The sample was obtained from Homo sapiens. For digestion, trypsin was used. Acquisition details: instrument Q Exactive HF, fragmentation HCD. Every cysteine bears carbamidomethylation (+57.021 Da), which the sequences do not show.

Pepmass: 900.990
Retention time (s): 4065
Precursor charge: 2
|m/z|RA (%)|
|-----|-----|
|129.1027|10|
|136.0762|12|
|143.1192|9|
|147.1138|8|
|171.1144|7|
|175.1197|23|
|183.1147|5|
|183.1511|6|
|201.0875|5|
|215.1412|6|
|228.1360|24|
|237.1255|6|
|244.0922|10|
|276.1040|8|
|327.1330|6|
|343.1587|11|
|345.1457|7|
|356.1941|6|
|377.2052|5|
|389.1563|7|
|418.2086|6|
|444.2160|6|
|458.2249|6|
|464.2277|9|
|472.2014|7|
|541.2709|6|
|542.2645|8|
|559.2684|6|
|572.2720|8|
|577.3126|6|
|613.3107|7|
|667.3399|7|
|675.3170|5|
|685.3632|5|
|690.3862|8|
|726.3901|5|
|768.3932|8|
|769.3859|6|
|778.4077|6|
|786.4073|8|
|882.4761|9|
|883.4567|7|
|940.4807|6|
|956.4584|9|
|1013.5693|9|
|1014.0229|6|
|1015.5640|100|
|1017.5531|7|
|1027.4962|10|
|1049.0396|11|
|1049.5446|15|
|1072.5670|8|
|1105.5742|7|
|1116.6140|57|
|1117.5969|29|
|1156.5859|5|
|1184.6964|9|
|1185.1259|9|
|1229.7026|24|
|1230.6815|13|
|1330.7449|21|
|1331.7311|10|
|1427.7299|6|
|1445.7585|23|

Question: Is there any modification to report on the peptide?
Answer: Nope.

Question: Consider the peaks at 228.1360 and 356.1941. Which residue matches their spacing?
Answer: They sit 128.0581 apart, and that matches glutamine (Q) (residue mass 128.0586).

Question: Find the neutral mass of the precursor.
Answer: In daltons, 1799.965, from (m/z − 1.00728) × 2.

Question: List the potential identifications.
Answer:
- GAVQDTLTPEVLLSAMR, confident

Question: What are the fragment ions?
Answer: y1 = 175.1197, y4 = 464.2277, y5 = 577.3126, y6 = 690.3862, y9 = 1015.5640, y10 = 1116.6140, y11 = 1229.7026, y12 = 1330.7449, y13 = 1445.7585, b3 = 228.1360, b4 = 356.1941, b6 = 572.2720, b7 = 685.3632, b8 = 786.4073, b9 = 883.4567, y13-H2O = 1427.7299, y14-H2O^2 = 778.4077, b7-H2O = 667.3399, b8-H2O = 768.3932, b8-NH3 = 769.3859, AV-CO internal = 143.1192, AV internal = 171.1144, TL internal = 215.1412, QD internal = 244.0922, QDTL internal = 458.2249

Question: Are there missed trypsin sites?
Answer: No, none.

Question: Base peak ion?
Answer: The ion y9 accounts for m/z 1015.5640: the last 9 residues (PEVLLSAMR), charge 1+.

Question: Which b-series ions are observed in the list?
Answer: b3, b4, b6, b7, b8 and b9.

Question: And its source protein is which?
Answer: Solute carrier family 22 member 12 (SLC22A12, Q96S37), residues 309 to 325.